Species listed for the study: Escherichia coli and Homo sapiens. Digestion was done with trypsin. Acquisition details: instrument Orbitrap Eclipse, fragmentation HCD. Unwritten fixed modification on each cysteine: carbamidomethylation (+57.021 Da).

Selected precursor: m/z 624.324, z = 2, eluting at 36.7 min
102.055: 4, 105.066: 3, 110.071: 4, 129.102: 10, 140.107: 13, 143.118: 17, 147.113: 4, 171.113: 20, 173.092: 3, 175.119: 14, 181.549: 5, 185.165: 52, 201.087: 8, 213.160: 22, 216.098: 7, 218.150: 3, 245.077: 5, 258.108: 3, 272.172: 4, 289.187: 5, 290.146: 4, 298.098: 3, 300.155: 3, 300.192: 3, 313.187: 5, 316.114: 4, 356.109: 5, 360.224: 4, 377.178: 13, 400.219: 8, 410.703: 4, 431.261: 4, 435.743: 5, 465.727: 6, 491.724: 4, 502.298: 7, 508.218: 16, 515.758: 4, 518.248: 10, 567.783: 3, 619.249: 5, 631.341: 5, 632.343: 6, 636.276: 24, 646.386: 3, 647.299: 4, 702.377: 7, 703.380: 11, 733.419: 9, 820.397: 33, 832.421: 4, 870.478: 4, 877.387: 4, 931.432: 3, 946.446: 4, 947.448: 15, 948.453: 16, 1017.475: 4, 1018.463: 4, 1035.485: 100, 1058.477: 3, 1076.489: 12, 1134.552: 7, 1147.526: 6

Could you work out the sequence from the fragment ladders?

The 2+ precursor ion, m/z 624.324, has neutral mass 1246.633 Da.

y series, read from the C-terminus, beginning at water plus a proton (19.018):
y1 175.119: +156.101 = R
y2 290.146: +115.027 = D
y3 377.178: +87.032 = S
y4 508.218: +131.040 = M
y5 636.276: +128.058 = Q
y? 820.397: +184.121 = a mass that would fit A + L/I
y? 948.453: +128.056 = Q
y? 1035.485: +87.032 = S
y? 1134.552: +99.067 = V
Step from the last y ion to MH+: 113.09 = L/I

b series, read from the N-terminus, beginning at a proton (1.007):
b2 213.160: +212.153 = a mass that would fit L/I + V
b3 300.192: +87.032 = S

That gives LVSQ[184.121]QMSDR; these steps do not settle the rest. L stands for leucine or isoleucine, which have the same mass.

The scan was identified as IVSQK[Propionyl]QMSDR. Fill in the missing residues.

- K[Propionyl]: calculated 184.121, observed 184.121
The peptide's calculated mass is 1246.634 Da.

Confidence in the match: probable
Identified fragments: [(1035.485, "y8"), (185.165, "a2"), (820.397, "y6"), (636.276, "y5"), (213.160, "b2"), (948.453, "y7"), (508.218, "y4"), (175.119, "y1"), (377.178, "y3"), (518.248, "y8++"), (400.219, "internal SQK[Propionyl]"), (216.098, "internal SQ"), (1134.552, "y9"), (465.727, "y7-H2O++"), (619.249, "y5-NH3"), (313.187, "internal QK[Propionyl]"), (1018.463, "y8-NH3"), (410.703, "y6++"), (1017.475, "y8-H2O"), (290.146, "y2"), (567.783, "y9++"), (931.432, "y7-NH3"), (300.192, "b3")]